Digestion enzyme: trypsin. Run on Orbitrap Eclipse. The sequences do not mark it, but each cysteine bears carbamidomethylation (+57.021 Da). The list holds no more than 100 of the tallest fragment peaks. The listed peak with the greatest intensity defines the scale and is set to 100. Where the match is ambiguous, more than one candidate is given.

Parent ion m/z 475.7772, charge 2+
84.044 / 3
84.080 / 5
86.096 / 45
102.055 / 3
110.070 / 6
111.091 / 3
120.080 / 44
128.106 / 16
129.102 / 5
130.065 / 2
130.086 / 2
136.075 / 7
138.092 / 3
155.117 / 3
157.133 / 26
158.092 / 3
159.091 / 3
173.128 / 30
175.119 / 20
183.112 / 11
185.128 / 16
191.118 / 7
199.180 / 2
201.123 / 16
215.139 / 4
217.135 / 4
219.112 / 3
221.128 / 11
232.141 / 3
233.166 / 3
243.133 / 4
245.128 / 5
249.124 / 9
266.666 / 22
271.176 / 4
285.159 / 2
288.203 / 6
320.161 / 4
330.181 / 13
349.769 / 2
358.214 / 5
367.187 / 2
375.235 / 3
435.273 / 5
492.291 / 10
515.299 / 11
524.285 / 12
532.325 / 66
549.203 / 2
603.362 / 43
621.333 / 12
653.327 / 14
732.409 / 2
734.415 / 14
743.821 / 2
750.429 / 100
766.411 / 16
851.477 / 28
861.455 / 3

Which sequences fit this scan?
VTFAPFLR (0.99)

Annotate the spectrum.
175.12 y1 +R | 288.20 y2 +L | 435.27 y3 +F | 532.33 y4 +P | 266.67 y4++ | 603.36 y5 +A | 750.43 y6 +F | 851.48 y7 +T | 201.12 b2 +VT | 158.09 y1-NH3 | 271.18 y2-NH3 | 515.30 y4-NH3 | 183.11 b2-H2O | 330.18 b3-H2O | 173.13 a2 | 191.12 internal FA-CO | 217.14 internal PF-CO | 219.11 internal FA | 221.13 internal TF-CO | 245.13 internal PF | 249.12 internal TF | 320.16 internal TFA | 358.21 internal PFL | 86.10 immonium L/I | 120.08 immonium F

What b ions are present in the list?
b2.